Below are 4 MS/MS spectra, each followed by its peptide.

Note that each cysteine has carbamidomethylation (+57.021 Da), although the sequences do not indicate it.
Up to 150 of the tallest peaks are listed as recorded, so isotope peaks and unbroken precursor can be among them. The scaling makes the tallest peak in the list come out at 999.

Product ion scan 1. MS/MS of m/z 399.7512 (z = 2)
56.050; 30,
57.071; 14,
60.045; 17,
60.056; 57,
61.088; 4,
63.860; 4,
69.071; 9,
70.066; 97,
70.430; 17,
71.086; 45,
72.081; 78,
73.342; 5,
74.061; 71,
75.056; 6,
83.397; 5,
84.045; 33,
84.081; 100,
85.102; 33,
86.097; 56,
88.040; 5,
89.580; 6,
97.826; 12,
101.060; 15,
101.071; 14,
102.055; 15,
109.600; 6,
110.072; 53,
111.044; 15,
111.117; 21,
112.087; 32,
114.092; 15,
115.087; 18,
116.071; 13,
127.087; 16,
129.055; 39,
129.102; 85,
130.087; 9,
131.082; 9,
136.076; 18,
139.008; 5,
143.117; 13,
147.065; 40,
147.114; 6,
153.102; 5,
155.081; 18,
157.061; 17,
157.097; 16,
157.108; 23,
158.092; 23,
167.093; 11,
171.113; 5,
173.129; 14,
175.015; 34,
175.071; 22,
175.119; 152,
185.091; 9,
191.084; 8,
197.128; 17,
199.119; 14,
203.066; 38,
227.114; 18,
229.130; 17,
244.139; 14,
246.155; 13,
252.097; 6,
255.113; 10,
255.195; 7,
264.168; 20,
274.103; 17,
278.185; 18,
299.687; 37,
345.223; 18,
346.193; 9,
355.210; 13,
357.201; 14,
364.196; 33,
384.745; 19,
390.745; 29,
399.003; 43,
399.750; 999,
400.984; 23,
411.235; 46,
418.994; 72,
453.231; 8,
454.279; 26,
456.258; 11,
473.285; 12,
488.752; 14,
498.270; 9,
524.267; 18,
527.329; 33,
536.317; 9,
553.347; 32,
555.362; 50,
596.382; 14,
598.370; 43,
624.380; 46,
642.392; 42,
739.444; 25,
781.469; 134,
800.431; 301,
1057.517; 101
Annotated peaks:
m/z 175.12: y1
m/z 246.16: y2
m/z 345.22: y3
m/z 555.36: y5
m/z 278.19: y5^2
m/z 642.39: y6
m/z 244.14: b2
m/z 454.28: b4
m/z 553.35: b5
m/z 624.38: b6
m/z 157.11: y1-18
m/z 158.09: y1-17
m/z 229.13: y2-17
m/z 227.11: b2-17
m/z 536.32: b5-17
m/z 596.38: a6
m/z 390.75: precursor-18^2
m/z 399.75: precursor^2
m/z 60.05: immonium S
m/z 70.07: immonium P
m/z 72.08: immonium V
m/z 86.10: immonium L/I
m/z 112.09: immonium R-17
Best candidate: RSPIVAR - 0.95
Intensity explained: 45%
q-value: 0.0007

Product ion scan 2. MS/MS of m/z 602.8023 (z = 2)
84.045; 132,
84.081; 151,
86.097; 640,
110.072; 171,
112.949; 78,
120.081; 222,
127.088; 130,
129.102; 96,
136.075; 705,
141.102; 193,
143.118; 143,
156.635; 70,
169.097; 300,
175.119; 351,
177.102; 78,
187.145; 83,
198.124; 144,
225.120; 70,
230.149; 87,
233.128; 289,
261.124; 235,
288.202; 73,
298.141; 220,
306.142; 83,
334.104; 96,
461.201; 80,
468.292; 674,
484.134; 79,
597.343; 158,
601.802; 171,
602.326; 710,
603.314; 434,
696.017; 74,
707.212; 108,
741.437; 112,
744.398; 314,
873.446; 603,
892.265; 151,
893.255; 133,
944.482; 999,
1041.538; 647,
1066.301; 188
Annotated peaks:
m/z 175.12: y1
m/z 468.29: y4
m/z 597.34: y5
m/z 744.40: y6
m/z 873.45: y7
m/z 944.48: y8
m/z 1041.54: y9
m/z 261.12: b2
m/z 461.20: b4
m/z 233.13: a2
m/z 141.10: internal PA-28
m/z 169.10: internal PA
m/z 298.14: internal PAE
m/z 84.05: immonium E-18
m/z 120.08: immonium F
m/z 136.08: immonium Y
Best candidate: YPAEFEPVPR - 0.99
Intensity explained: 58%
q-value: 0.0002

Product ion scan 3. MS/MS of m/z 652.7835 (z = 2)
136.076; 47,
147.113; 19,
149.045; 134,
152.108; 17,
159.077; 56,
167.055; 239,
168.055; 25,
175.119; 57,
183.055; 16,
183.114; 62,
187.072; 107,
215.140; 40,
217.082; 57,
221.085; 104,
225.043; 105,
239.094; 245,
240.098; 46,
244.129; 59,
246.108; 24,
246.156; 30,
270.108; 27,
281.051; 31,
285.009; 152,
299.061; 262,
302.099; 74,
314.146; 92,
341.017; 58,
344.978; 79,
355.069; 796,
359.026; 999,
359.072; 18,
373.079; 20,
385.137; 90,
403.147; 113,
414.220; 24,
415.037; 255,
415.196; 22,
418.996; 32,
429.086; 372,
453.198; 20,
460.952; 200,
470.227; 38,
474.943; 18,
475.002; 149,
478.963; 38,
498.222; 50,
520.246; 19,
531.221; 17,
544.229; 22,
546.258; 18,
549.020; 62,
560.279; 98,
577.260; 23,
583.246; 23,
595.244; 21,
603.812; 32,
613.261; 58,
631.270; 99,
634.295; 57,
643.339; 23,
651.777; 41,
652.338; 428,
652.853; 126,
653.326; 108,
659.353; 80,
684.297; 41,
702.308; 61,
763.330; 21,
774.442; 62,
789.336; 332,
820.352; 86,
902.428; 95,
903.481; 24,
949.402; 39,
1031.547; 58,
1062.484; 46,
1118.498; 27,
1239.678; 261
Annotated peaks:
m/z 314.15: y3
m/z 415.20: y4
m/z 631.27: y6
m/z 702.31: y7
m/z 789.34: y8
m/z 902.43: y9
m/z 1118.50: y11
m/z 187.07: b2
m/z 302.10: b3
m/z 403.15: b4
m/z 613.26: y6-18
m/z 684.30: y7-18
m/z 385.14: b4-18
m/z 498.22: b5-18
m/z 159.08: a2
Best candidate: DADTLSASETHAS - 0.99
Intensity explained: 16%
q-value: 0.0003

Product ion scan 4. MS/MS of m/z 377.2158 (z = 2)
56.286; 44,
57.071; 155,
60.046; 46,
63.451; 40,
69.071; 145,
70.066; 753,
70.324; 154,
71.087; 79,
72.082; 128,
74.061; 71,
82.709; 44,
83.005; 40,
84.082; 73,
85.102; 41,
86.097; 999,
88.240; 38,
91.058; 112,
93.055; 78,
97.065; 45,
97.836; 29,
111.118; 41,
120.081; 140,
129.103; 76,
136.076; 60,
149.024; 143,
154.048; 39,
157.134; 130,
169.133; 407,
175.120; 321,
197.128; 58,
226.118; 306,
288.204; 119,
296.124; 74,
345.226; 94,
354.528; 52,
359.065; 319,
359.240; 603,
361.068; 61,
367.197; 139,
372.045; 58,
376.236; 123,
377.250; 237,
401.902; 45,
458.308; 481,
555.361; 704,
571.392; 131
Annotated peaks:
m/z 175.12: y1
m/z 288.20: y2
m/z 359.24: y3
m/z 458.31: y4
m/z 555.36: y5
m/z 296.12: b3
m/z 169.13: internal PV-28
m/z 197.13: internal PV
m/z 60.05: immonium S
m/z 70.07: immonium P
m/z 72.08: immonium V
m/z 86.10: immonium L/I
Best candidate: [Gln->pyro-Glu]-QSPVAIR - 0.98
Intensity explained: 58%
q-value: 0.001

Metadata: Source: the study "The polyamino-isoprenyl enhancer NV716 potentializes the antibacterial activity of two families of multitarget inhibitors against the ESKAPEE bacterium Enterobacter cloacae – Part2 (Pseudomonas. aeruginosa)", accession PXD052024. The sample derives from Pseudomonas aeruginosa BWHPSA046. Lysate (1 mg/mL) incubated with CyC32yne 200 µM or DMSO overnight; click reaction with desthiobiotin-PEG3-azide; acetone precipitation; streptavidin enrichment; in-gel trypsin digestion; nanoLC-MS/MS on Q Exactive Plus (HCD). The protease here was trypsin. The mass spectrometer was Q Exactive Plus. Where isotope peaks gave a fragment's charge, it was converted to its singly charged m/z.